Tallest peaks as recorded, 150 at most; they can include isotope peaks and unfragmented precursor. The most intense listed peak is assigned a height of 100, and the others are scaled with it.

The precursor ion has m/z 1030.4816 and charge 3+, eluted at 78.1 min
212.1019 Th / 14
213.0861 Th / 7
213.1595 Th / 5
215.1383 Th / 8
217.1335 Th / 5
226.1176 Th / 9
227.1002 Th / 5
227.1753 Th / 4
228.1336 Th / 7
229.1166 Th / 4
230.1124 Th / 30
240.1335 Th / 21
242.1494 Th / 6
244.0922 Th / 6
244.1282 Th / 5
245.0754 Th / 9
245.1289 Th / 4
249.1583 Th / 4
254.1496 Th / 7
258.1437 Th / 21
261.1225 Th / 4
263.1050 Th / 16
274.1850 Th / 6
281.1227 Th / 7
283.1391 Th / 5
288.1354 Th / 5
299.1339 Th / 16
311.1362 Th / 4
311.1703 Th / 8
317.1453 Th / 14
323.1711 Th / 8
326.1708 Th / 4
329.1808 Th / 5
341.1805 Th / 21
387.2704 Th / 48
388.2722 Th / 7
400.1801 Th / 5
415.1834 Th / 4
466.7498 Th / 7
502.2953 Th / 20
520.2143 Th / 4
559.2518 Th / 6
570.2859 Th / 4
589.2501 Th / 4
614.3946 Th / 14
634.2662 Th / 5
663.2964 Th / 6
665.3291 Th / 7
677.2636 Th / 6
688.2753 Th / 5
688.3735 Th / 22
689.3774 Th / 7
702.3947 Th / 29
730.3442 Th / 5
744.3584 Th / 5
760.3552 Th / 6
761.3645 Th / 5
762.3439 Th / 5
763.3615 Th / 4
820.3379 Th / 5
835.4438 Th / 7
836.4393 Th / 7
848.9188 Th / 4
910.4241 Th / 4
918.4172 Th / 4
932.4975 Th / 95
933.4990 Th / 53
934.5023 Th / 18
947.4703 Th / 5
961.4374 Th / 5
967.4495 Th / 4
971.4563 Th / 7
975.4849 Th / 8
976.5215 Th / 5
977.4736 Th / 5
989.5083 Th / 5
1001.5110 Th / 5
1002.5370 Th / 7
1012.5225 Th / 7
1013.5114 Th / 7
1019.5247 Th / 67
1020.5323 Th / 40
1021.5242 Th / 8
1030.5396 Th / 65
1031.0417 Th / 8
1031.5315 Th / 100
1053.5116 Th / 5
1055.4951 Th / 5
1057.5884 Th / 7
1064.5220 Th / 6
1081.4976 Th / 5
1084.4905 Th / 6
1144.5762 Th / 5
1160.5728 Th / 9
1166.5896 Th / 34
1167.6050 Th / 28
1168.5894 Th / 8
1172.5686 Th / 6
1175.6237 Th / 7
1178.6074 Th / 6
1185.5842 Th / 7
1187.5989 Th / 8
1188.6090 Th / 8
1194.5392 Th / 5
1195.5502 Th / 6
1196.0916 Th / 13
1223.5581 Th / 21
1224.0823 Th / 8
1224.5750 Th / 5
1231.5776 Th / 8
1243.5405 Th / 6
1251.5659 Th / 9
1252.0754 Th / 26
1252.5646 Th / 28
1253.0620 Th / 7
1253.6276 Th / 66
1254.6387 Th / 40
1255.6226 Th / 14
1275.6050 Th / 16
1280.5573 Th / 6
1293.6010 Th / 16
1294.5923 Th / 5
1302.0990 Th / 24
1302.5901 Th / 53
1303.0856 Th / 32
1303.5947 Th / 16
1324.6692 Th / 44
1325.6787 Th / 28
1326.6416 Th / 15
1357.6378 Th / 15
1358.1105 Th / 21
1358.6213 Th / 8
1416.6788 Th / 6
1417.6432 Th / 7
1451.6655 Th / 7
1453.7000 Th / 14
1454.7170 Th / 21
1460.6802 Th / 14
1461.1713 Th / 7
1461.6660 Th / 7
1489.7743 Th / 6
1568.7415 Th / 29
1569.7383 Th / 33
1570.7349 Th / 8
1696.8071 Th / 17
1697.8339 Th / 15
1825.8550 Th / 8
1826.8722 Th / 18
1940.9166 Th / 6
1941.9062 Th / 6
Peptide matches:
#1 AVSTQTGGGGFWDEKDEASFSPFWDLVR 99%
Molecular formula: C140H197N35O45; Monoisotopic mass: 3088.4203 Da; Mass error: +0.9 ppm; Bond coverage: 19 of 27; Observed mass: 3088.423 Da; Residues the ladder does not order: A1-S3, T4-Q5, G9-W12, V27-R28
Explained peaks: y2 at 274.1850, y3 at 387.2704, y4 at 502.2953, y5 at 688.3735, y6 at 835.4438, y7 at 932.4975, y7++ at 466.7498, y8 at 1019.5247, y9 at 1166.5896, y10 at 1253.6276, y11 at 1324.6692, y12 at 1453.7000, y13 at 1568.7415, y14 at 1696.8071, y14++ at 848.9188, y15 at 1825.8550, y16 at 1940.9166, y20++ at 1194.5392, y22++ at 1251.5659, y23++ at 1302.0990, b3 at 258.1437, y8-H2O at 1001.5110, y26-NH3++ at 1451.6655, b3-H2O at 240.1335, b4-H2O at 341.1805, b6-H2O at 570.2859, internal TQ-H2O at 212.1019, internal LV at 213.1595, internal PF-CO at 217.1335, internal DL at 229.1166, internal TQ at 230.1124, internal KD at 244.1282, internal DE at 245.0754, internal PF at 245.1289, internal STQ-H2O at 299.1339, internal STQ at 317.1453, internal WDEK at 559.2518, y3 isotope at 388.2722, y5 isotope at 689.3774, y7 isotope at 933.4990, y7 2nd isotope at 934.5023, y8 isotope at 1020.5323, y10 isotope at 1254.6387, y23++ isotope at 1302.5901, y23++ 2nd isotope at 1303.0856, y23++ 3rd isotope at 1303.5947, y11 isotope at 1325.6787, y13 isotope at 1569.7383, y13 2nd isotope at 1570.7349, y15 isotope at 1826.8722, y16 isotope at 1941.9062

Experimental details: The sample was prepared from Phaeodactylum tricornutum. Sample conditions: material: cells. The digesting enzyme was trypsin. Spectrometer: Q Exactive Plus.